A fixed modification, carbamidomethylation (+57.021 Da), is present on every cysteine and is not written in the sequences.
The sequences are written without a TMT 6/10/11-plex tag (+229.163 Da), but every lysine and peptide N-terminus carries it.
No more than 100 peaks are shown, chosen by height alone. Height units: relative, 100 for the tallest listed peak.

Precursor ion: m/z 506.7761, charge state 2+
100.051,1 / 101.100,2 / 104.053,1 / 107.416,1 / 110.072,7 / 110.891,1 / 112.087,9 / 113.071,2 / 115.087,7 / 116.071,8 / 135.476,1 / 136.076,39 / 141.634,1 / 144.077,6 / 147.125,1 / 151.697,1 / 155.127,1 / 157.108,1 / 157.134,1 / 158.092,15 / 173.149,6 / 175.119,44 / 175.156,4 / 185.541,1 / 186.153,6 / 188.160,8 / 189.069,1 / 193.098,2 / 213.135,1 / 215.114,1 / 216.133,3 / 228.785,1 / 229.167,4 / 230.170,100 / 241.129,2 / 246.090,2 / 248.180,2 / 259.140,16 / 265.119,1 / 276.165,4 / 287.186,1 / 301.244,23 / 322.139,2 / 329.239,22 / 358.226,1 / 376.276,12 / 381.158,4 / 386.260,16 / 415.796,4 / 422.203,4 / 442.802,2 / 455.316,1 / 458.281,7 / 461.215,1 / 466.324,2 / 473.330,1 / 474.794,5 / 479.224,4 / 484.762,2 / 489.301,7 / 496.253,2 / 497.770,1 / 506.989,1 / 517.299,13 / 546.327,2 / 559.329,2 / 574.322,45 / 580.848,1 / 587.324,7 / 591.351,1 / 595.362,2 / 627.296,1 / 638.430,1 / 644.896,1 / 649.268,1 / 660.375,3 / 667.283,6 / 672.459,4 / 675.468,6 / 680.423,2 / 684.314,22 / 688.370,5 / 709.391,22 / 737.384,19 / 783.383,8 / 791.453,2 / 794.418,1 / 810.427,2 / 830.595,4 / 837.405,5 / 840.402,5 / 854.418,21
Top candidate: VGMGYTR, confident
Mods: only the fixed ones
Molecular formula: C41[13C]4H74N11[15N]O12S
Intensity explained: 67%
Bonds covered: 6 of 6
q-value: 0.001
Protein match: MAP/microtubule affinity-regulating kinase 4 (MARK4, Q96L34)
Organism: Homo sapiens
Order not fixed by the main ion series: none
Peaks accounted for: 175.12 is y1 +R; 276.17 is y2 +T; 496.25 is y4 +GY; 627.30 is y5 +M; 684.31 is y6 +G; 329.24 is b1 +V; 386.26 is b2 +G; 517.30 is b3 +M; 574.32 is b4 +G; 737.38 is b5 +Y; 157.11 is y1-H2O; 158.09 is y1-NH3; 259.14 is y2-NH3; 422.20 is y3-NH3; 479.22 is y4-NH3; 667.28 is y6-NH3; 301.24 is a1; 489.30 is a3; 546.33 is a4; 709.39 is a5; 497.77 is precursor-H2O²⁺; 189.07 is internal GM; 246.09 is internal GMG; 265.12 is internal YT; 322.14 is internal GYT; 104.05 is imm(M); 112.09 is imm(R-NH3); 136.08 is imm(Y); 230.17 is tag ion

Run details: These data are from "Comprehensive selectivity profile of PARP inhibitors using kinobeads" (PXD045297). Sample organism: Homo sapiens. Sample details: material: lysate mix of HEK293, K-562, HepG2 cells and placenta; method: kinobeads pull-down, TMT labelled. Proteins were subjected to digestion with trypsin.